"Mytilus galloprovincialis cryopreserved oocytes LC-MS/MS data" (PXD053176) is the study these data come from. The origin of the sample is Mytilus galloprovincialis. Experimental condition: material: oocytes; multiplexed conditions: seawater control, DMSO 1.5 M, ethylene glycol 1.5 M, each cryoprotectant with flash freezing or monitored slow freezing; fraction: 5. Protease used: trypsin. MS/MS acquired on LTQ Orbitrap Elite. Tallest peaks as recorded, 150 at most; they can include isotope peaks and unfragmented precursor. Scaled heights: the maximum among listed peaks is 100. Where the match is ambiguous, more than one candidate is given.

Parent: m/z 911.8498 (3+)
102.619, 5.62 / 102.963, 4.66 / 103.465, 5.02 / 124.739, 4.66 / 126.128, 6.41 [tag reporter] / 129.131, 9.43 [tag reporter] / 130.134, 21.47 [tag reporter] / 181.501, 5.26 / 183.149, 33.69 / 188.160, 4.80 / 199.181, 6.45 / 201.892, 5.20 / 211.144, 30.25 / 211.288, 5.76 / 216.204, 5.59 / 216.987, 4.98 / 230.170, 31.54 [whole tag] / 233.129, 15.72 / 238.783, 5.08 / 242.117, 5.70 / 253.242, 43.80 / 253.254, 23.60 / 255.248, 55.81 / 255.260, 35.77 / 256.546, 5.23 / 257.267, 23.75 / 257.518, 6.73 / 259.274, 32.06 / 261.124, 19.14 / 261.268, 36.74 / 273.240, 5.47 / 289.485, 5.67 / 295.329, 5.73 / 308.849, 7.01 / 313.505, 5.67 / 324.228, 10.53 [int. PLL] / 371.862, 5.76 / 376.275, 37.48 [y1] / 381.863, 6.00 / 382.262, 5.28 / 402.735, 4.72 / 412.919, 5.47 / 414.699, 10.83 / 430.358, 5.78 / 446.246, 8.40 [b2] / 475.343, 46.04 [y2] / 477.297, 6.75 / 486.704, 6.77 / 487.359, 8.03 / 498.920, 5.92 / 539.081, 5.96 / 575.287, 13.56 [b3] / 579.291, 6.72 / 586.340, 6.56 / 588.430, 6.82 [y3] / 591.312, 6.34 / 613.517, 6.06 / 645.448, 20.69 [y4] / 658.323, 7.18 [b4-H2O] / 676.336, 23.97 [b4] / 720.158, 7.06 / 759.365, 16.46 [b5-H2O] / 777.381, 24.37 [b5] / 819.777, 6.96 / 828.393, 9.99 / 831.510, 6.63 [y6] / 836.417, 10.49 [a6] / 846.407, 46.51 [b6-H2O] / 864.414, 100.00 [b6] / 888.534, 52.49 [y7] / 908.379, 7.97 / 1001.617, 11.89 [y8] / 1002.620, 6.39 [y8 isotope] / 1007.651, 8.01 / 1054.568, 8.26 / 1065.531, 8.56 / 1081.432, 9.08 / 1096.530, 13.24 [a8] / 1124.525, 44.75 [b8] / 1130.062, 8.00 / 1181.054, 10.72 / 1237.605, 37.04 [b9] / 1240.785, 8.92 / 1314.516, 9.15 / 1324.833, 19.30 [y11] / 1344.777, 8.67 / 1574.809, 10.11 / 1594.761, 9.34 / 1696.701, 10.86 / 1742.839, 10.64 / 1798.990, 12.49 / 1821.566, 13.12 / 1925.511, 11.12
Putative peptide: (+229.16)-SEETTSPYLATPLLLGGEGIVK(+229.16) (0.99)
Molecular formula: C118[13C]8H207N25[15N]2O39 | Calculated mass: 2732.5254 Da | Matched intensity: 46% | From protein: Malate dehydrogenase, mitochondrial (MGAL_10B038946, A0A8B6GBJ7) | Precursor neutral mass: 2732.528 Da | Residues whose order the peaks leave open: S1-E2, P7-Y8, A10-T11, P12-L14, G17-E18